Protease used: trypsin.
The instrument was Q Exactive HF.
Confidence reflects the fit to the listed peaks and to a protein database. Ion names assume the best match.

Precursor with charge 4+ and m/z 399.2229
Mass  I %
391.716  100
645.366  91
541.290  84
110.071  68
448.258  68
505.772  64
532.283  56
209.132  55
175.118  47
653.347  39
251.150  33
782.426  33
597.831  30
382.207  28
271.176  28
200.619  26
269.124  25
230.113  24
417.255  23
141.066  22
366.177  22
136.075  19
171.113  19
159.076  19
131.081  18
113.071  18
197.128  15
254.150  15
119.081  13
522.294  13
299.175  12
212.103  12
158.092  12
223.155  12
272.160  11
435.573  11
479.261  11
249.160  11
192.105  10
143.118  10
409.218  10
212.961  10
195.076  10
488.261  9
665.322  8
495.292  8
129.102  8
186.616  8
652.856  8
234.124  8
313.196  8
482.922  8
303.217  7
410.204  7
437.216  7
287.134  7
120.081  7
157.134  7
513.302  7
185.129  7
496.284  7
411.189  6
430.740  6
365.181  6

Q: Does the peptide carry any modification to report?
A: No modifications to list.

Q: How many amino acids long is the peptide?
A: 14 residues in total.

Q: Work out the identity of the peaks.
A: {"y1": 175.118, "y2": 303.217, "y3": 417.255, "y3 2+": 209.132, "y4": 532.283, "y5": 645.366, "y6": 782.426, "y6 2+": 391.716, "y7 2+": 448.258, "y7 3+": 299.175, "y8 2+": 505.772, "y9 2+": 541.290, "y10 2+": 597.831, "b2": 171.113, "b3": 272.160, "b5": 513.302, "y1-NH3": 158.092, "y3-NH3 2+": 200.619, "y11-H2O 2+": 652.856, "y11-NH3 2+": 653.347, "b3-H2O": 254.150, "b4-H2O": 382.207, "b5-H2O": 495.292, "a2": 143.118, "GT-CO internal": 131.081, "GT-H2O internal": 141.066, "LA-CO internal": 157.134, "GT internal": 159.076, "LA internal": 185.129, "TQ-H2O internal": 212.103, "LH-CO internal": 223.155, "TQ internal": 230.113, "LH internal": 251.150, "GTQ-H2O internal": 269.124, "GTQ internal": 287.134, "DLH internal": 366.177, "ADLH internal": 437.216, "DLHL internal": 479.261, "H immonium": 110.071}

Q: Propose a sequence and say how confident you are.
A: LGTQLADLHLDNKR (0.99)